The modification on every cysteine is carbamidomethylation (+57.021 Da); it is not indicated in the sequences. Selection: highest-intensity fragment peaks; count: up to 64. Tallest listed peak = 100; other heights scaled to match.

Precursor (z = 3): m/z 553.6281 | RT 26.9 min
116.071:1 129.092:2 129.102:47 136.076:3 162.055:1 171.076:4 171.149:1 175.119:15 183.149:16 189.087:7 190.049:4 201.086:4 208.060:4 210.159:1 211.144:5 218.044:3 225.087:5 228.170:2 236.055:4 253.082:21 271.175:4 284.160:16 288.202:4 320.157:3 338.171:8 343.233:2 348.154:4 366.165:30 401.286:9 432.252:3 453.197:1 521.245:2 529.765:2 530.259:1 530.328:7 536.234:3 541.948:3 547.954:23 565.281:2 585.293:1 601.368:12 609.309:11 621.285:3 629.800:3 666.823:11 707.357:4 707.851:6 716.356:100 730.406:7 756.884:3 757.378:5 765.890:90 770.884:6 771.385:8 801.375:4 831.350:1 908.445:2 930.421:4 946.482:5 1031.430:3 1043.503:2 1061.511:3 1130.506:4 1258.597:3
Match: KVVDRDSEEAEIIR
Est. probability: 99%
Alternative assignments: none
Chemical formula: C69H119N21O26
Theoretical neutral mass: 1657.8635 Da
Precursor error: -0.6 ppm
Matched intensity: 60%
Cleavages seen: 12 of 13
Protein: Poly [ADP-ribose] polymerase 1 (PARP1, P09874)
Position in protein: 802-815
Taxon: Homo sapiens
Measured neutral mass: 1657.862 Da
Peak assignments: y1 (175.119) | int. EA (201.086) | b2-H2O (210.159) | b2-NH3 (211.144) | b2 (228.170) | y2-NH3 (271.175) | y2 (288.202) | y3 (401.286) | b9-NH3^2+ (521.245) | b9^2+ (529.765) | y4 (530.328) | parent-NH3^3+ (547.954) | b10^2+ (565.281) | y5 (601.368) | y10^2+ (609.309) | b11-NH3^2+ (621.285) | b11^2+ (629.800) | y11^2+ (666.823) | y12-H2O^2+ (707.357) | y12-NH3^2+ (707.851) | y12^2+ (716.356) | y6 (730.406) | y13-H2O^2+ (756.884) | y13-NH3^2+ (757.378) | y13^2+ (765.890) | y8 (946.482) | y9-H2O (1043.503) | y9 (1061.511) | b11 (1258.597)

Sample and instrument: Material from Homo sapiens was analysed. The sample: method: label-free. Fragmentation by HCD.